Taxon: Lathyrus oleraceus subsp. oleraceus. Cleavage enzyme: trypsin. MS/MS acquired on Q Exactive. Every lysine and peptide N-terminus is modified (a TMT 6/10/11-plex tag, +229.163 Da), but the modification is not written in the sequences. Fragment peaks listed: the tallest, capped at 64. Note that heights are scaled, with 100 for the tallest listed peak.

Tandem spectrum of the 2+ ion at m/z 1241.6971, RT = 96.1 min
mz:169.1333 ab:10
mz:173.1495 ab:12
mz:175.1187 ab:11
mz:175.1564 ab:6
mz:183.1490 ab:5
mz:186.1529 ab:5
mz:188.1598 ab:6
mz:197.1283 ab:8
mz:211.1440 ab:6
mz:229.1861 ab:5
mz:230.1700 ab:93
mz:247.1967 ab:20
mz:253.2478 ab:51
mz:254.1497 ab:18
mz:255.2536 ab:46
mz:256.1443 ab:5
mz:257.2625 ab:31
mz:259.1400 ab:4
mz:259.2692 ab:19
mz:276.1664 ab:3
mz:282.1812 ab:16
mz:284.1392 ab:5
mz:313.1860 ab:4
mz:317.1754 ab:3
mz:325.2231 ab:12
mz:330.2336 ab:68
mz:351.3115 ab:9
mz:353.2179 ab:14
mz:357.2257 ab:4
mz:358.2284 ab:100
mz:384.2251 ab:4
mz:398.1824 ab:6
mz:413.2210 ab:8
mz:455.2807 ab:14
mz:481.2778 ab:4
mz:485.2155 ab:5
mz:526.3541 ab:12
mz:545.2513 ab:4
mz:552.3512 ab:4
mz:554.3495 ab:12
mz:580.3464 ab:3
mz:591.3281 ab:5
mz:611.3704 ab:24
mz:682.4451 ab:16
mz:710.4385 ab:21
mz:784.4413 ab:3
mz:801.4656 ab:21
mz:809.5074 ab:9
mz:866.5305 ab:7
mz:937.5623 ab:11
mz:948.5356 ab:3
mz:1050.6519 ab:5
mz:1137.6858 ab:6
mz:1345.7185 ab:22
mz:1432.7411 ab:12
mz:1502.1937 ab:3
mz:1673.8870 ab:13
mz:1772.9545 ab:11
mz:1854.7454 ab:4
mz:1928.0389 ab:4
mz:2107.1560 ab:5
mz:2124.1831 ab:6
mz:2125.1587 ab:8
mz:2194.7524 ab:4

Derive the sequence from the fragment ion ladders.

Precursor (2+) at m/z 1241.6971: neutral mass 2481.380 Da.

Reading the y ions from the C-terminus, with water plus a proton (19.018) as the start:
y1 175.1187: +156.1009 = R
y2 276.1664: +101.0477 = T
y(n) 591.3281: +315.1617 = an unresolved gap
y(n) 801.4656: +210.1375 = maybe L/I + P; order not shown
y(n) 948.5356: +147.0700 = F
y(n) 1345.7185: +397.1829 = an unresolved gap
y(n) 1432.7411: +87.0226 = S
y(n) 1673.8870: +241.1459 = maybe L/I + Q; order not shown
y(n) 1772.9545: +99.0675 = V
y(n) 2125.1587: +352.2042 = an unresolved gap
Step from the final y ion to the whole peptide (MH+): 357.23 = Q with the terminal +229.16

Series: b; read from: N-terminus; start: a proton (1.007):
b1 358.2284: +357.2211 = Q with the terminal +229.16
b2 455.2807: +97.0523 = P
b3 554.3495: +99.0688 = V
b4 611.3704: +57.0209 = G
b5 710.4385: +99.0681 = V
b6 809.5074: +99.0689 = V
b7 866.5305: +57.0231 = G
b8 937.5623: +71.0318 = A
b9 1050.6519: +113.0896 = L/I
b10 1137.6858: +87.0339 = S

So far the sequence reads QPVGVVGALS<397.1829>F<210.1375><315.1617>TR, with masses in place of the unread parts. Leu and Ile weigh the same, so both are written L.

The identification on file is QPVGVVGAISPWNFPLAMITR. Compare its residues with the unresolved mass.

PWN weighs 397.175, for the gap of 397.1829.
PL weighs 210.137, for the gap of 210.1375.
AMI weighs 315.162, for the gap of 315.1617.
Its calculated mass is 2481.377 Da, and the precursor gives 2481.380.

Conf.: 0.99
Fragment matches: 175.1187 -> y1; 276.1664 -> y2; 591.3281 -> y5; 801.4656 -> y7; 948.5356 -> y8; 1345.7185 -> y11; 1432.7411 -> y12; 1673.8870 -> y15; 1772.9545 -> y16; 2125.1587 -> y20; 358.2284 -> b1; 455.2807 -> b2; 554.3495 -> b3; 611.3704 -> b4; 710.4385 -> b5; 809.5074 -> b6; 866.5305 -> b7; 937.5623 -> b8; 1050.6519 -> b9; 1137.6858 -> b10; 259.1400 -> y2-NH3; 784.4413 -> y7-NH3; 2107.1560 -> y20-H2O; 330.2336 -> a1; 526.3541 -> a3; 682.4451 -> a5; 169.1333 -> internal PV-CO; 183.1490 -> internal PL-CO; 197.1283 -> internal PV; 211.1440 -> internal PL; 254.1497 -> internal PVG; 256.1443 -> internal PW-CO; 282.1812 -> internal PLA; 284.1392 -> internal PW; 313.1860 -> internal GVVG; 353.2179 -> internal PVGV; 398.1824 -> internal PWN; 413.2210 -> internal PLAM; 485.2155 -> internal SPWN; 545.2513 -> internal PWNF; 230.1700 -> cleaved tag